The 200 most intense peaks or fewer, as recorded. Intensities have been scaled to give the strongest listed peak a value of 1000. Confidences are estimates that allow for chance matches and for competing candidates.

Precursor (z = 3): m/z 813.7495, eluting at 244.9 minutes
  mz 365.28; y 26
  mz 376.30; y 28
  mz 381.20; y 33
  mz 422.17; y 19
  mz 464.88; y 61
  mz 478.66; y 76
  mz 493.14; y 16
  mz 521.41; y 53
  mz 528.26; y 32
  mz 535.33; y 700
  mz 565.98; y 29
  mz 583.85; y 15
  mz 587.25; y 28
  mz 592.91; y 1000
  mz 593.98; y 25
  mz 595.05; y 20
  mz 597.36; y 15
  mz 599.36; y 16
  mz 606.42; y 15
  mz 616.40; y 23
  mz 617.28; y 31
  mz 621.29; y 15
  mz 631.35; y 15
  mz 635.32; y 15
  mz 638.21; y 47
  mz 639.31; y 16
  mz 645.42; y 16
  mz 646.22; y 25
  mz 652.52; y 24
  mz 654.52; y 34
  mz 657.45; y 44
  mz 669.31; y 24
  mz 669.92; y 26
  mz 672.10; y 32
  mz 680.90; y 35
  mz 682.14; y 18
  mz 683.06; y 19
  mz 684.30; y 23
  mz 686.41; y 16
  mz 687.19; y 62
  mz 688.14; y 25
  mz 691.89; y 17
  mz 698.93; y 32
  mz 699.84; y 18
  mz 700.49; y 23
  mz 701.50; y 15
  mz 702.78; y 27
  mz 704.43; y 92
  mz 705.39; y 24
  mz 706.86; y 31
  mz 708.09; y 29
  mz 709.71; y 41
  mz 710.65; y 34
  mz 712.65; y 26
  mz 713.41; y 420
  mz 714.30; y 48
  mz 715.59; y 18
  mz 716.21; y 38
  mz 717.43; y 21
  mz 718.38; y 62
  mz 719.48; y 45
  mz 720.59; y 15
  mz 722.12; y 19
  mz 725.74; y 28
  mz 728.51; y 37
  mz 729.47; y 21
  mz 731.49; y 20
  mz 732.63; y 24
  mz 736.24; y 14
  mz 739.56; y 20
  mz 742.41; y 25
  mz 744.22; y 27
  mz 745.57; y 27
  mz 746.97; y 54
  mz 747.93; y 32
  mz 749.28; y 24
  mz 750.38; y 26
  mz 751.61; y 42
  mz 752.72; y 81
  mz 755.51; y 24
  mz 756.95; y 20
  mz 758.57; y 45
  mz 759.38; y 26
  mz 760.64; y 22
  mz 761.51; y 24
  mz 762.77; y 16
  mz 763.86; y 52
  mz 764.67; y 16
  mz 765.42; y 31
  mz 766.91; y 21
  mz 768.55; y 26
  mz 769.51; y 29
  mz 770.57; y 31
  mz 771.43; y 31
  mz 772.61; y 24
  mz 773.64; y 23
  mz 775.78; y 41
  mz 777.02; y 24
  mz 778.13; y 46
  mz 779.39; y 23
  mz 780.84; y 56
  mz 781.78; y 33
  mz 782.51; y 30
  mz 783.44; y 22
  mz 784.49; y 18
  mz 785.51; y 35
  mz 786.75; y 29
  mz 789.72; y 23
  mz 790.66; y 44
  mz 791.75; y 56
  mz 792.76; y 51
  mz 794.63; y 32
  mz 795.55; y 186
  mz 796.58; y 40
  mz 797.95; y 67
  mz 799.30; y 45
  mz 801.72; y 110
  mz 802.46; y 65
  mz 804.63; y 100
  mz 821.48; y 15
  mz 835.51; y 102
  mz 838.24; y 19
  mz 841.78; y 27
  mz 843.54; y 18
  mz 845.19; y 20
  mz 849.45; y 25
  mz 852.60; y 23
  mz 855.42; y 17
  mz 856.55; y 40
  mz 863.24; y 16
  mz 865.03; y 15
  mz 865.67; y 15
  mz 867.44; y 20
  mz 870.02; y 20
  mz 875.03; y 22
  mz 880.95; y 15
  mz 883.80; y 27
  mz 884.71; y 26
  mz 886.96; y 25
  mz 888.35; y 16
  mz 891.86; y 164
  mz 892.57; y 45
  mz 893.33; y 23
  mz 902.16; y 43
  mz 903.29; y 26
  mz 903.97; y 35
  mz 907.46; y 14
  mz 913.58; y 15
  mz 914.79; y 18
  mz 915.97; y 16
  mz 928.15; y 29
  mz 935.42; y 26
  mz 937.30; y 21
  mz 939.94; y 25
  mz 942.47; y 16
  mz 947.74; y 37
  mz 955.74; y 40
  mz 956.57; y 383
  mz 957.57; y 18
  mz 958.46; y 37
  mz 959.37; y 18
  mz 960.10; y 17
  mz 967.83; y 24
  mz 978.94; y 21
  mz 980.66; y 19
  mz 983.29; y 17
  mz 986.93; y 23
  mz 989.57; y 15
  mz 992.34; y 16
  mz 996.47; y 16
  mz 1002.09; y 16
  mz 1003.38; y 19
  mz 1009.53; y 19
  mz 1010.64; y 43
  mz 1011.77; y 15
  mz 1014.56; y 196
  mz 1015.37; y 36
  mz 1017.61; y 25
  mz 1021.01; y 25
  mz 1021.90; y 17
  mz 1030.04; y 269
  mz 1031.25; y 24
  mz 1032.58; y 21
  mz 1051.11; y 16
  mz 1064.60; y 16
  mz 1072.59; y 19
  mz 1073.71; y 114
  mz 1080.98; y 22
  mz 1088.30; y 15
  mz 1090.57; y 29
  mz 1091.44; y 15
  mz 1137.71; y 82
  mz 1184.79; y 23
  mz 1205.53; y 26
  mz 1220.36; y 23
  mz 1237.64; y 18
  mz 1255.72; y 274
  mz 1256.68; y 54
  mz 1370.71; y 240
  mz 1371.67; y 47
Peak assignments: y3 +SQF (381.20), y4 +F (528.26), y8 (1014.56), y11 +PGS (1255.72), y12 +D (1370.71), b7++ (535.33), b8 +D (1184.79), b8++ (592.91), b11++ +PGS (713.41), b13++ +PF (835.51), b14++ +L (891.86), b16++ +EF (1030.04), b17++ +S (1073.71), b18++ +Q (1137.71), b11-H2O++ (704.43), b6 or b15++ (956.57), y8 M+1 (1015.37), y11 M+1 (1256.68), y12 M+1 (1371.67)
Shortlist:
- (+229.16)-DRIDNLIDPGSPFLEFSQF (confident)
PTMs: a TMT 6/10/11-plex tag on the N-terminus
Formula: C109[13C]4H168N25[15N]O34
Precursor error: -2.2 ppm
Backbone bonds with an ion: 9 of 18
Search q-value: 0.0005
Precursor neutral mass: 2438.227 Da
Cleavage: one end was not made by the enzyme
Order not fixed by the main ion series: D1-I7, P9-S11, P12-F13

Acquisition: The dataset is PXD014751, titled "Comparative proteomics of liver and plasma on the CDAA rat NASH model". Organism(s): Rattus norvegicus. The sample: strain: Han Wistar (RjHan:WI); time: 12 weeks on diet; diet: CDAA and CSAA animals mixed in one TMT plex. The digest was prepared with trypsin. Acquired on Orbitrap Fusion Lumos with CID. Fragment masses are of low resolution, good to about 0.5 m/z.